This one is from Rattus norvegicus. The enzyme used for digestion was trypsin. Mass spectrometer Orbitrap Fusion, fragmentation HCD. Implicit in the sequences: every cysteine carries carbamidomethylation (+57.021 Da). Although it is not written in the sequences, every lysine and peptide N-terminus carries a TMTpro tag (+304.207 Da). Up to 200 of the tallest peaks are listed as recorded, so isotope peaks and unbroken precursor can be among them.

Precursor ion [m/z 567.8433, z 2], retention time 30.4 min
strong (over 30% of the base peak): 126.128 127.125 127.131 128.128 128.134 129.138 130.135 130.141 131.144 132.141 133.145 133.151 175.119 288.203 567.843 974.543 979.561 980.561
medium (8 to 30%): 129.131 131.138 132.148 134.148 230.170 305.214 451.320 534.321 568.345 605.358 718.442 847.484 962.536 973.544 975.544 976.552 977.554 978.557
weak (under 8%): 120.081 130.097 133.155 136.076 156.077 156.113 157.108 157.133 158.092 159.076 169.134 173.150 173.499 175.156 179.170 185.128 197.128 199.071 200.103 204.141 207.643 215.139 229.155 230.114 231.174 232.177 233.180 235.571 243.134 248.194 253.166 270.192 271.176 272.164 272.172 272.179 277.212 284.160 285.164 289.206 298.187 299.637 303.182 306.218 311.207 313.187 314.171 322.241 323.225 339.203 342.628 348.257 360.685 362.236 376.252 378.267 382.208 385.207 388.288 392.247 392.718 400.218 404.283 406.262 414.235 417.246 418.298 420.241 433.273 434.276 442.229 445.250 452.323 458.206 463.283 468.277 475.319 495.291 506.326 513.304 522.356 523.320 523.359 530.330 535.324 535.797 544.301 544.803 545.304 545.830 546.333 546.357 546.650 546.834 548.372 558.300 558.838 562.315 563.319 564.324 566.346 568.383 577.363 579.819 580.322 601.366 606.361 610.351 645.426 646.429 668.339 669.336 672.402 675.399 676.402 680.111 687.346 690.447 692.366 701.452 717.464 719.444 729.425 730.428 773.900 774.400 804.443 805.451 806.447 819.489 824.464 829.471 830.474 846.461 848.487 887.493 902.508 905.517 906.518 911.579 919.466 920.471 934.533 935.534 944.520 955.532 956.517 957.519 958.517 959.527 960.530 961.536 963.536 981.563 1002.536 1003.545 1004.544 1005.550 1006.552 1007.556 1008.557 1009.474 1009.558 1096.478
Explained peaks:
175.12 → y1 +R
288.20 → y2 +I
417.25 → y3 +E
530.33 → y4 +L
601.37 → y5 +A
672.40 → y6 +A
729.43 → y7 +G
406.26 → b1 +T
463.28 → b2 +G
534.32 → b3 +A
605.36 → b4 +A
718.44 → b5 +L
847.48 → b6 +E
157.11 → y1-H2O
158.09 → y1-NH3
270.19 → y2-H2O
271.18 → y2-NH3
400.22 → y3-NH3
513.30 → y4-NH3
829.47 → b6-H2O
378.27 → a1
506.33 → a3
577.36 → a4
690.45 → a5
819.49 → a6
558.84 → p-H2O++
567.84 → p++
200.10 → int. GAA
313.19 → int. GAAL
314.17 → int. ALE
385.21 → int. AALE
305.21 → whole tag
126.13 → tag reporter
127.13 → tag reporter
127.13 → tag reporter
128.13 → tag reporter
128.13 → tag reporter
129.13 → tag reporter
129.14 → tag reporter
130.14 → tag reporter
130.14 → tag reporter
131.14 → tag reporter
131.14 → tag reporter
132.14 → tag reporter
132.15 → tag reporter
133.15 → tag reporter
133.15 → tag reporter
133.16 → tag reporter
134.15 → tag reporter
272.18 → y2-NH3 13C
289.21 → y2 13C
306.22 → whole tag 13C
535.32 → b3 13C
568.35 → p++ 13C
606.36 → b4 13C
719.44 → b5 13C
730.43 → y7 13C
848.49 → b6 13C
Best candidate: TGAALEIR
Conf.: 0.99
Alternative assignments: n/a
Modified residues: only the fixed ones; Formula: C43[13C]7H88N12[15N]2O15; Precursor error: -0.8 ppm; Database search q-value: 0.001; Precursor neutral mass: 1133.672 Da